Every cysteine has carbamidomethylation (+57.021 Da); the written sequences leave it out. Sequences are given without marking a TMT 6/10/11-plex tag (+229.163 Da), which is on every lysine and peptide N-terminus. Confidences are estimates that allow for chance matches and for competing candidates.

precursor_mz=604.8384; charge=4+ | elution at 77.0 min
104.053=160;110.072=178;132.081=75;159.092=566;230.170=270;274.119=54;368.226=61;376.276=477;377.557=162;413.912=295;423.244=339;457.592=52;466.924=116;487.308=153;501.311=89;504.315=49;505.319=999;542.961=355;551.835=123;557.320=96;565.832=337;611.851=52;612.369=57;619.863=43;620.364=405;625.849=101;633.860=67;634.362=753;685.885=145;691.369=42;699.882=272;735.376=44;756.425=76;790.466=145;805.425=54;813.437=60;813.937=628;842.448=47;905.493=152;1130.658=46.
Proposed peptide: RKEEEHMIDWVEK
Estimated probability: 0.99
Modified residues: only the fixed ones
Molecular formula: C99[13C]12H177N24[15N]3O30S
Calculated mass: 2415.3189 Da
Intensity explained: 80%
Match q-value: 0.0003
Precursor neutral mass: 2415.324 Da
Residues the ladder does not order: R1-E4, W10-V11
Assigned peaks:
ion	m/z
Imm-M	104.053
Imm-H	110.072
Imm-W	159.092
cleaved tag	230.170
y1+	376.276
b5+++	377.557
b6+++	423.244
b7+++	466.924
y2-H2O+	487.308
b4++	501.311
y2+	505.319
b9+++	542.961
b5-NH3++	557.320
b5++	565.832
b6-NH3++	625.849
b6++	634.362
b7-NH3++	691.369
b7++	699.882
b8++	756.425
y4+	790.466
b9-NH3++	805.425
b9++	813.937
y5+	905.493
b5+	1130.658

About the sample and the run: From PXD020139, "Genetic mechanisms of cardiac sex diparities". The analysed material came from Mus musculus. Sample details: material: heart; mixed conditions: sexes and strains or genotypes in one TMT set; fraction: 3. Proteolytic enzyme: trypsin. The mass spectrometer used was Q Exactive HF, with HCD as the fragmentation method.